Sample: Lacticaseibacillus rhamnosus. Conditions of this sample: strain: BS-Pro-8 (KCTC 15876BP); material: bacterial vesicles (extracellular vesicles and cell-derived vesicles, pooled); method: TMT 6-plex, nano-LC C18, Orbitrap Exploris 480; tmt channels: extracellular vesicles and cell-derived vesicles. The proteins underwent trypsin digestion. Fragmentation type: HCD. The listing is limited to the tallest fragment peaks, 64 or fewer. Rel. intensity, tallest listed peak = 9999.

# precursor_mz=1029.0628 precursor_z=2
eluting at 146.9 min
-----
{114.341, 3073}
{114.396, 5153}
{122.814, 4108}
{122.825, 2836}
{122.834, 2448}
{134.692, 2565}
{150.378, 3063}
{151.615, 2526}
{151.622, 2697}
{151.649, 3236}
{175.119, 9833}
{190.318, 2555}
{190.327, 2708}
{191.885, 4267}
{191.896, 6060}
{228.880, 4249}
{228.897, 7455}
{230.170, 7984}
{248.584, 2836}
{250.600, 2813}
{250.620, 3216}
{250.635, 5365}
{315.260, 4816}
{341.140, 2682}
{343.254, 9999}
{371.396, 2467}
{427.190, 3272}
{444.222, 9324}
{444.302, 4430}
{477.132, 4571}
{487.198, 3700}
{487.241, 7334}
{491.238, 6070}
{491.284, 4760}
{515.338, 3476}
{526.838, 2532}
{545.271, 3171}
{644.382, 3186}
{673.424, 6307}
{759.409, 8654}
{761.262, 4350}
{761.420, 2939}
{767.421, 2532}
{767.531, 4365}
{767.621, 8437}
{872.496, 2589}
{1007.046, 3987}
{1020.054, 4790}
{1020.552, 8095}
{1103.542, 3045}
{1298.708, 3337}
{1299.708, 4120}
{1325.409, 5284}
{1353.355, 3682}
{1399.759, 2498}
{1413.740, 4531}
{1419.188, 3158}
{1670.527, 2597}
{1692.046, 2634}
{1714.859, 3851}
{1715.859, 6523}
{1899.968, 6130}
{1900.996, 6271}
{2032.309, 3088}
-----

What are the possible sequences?
[TMT6plex]-ITAEDLANTVAALTPGDR
Match probability: 99%

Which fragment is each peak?
175.119 [y1+] | 230.170 [whole tag] | 315.260 [a1+] | 343.254 [b1+] | 427.190 [y4-NH3+] | 444.222 [y4+] | 444.302 [b2+] | 515.338 [b3+] | 545.271 [y5+] | 644.382 [b4+] | 759.409 [b5+] | 872.496 [b6+] | 1020.054 [prec-H2O++] | 1020.552 [prec-NH3++] | 1298.708 [y13+] | 1299.708 [y13+ isotope] | 1399.759 [b12+] | 1413.740 [y14+] | 1714.859 [y17+] | 1715.859 [y17+ isotope]

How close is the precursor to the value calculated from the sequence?
That is an error of +5.2 ppm, since the calculated m/z is 1029.0574.

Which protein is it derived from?
ATP-dependent helicase/deoxyribonuclease subunit B (rexB, A0AAP8LWT2), residues 142 to 159.

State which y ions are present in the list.
y1, y4, y5, y13, y14 and y17.

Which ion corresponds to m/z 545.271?
Identity of m/z 545.271: y5+ - the last 5 residues (TPGDR), charge 1+.